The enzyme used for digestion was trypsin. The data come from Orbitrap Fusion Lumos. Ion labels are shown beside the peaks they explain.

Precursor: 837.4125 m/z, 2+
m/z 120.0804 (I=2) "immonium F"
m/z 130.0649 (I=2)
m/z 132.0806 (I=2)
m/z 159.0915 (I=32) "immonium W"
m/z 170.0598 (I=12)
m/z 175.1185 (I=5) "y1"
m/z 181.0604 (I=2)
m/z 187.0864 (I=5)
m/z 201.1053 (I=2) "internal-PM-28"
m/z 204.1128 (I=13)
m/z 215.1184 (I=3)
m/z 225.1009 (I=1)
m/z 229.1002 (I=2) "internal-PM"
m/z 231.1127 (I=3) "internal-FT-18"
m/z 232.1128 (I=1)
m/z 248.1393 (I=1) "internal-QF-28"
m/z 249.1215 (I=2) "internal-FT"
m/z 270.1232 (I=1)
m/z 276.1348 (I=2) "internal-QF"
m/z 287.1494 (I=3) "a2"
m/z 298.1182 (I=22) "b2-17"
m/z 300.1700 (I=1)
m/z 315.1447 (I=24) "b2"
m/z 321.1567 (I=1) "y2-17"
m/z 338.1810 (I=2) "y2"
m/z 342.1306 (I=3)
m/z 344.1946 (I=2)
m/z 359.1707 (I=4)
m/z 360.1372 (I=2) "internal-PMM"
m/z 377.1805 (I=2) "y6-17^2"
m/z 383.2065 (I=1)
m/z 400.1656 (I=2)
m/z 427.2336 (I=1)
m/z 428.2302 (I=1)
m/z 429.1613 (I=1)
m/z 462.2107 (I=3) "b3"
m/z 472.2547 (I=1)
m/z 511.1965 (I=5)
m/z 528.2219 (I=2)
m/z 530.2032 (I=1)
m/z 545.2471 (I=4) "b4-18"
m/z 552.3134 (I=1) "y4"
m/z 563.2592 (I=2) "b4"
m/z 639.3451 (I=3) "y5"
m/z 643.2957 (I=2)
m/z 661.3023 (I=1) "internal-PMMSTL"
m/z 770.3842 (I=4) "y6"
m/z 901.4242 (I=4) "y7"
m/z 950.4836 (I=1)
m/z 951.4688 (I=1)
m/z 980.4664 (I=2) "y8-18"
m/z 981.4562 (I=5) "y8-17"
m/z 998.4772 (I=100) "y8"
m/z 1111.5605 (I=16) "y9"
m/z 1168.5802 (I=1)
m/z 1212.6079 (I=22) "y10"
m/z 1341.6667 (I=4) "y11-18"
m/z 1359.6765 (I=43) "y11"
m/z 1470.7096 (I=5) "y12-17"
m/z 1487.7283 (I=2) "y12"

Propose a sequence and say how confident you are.
WQFTLPMMSTLYR (prob. 99%)

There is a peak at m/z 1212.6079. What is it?
The ion y10 accounts for m/z 1212.6079: the last 10 residues (TLPMMSTLYR), charge 1+.

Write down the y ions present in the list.
y1, y2, y4, y5, y6, y7, y8, y9, y10, y11 and y12.

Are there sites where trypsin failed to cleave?
None present.

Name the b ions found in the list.
b2, b3 and b4.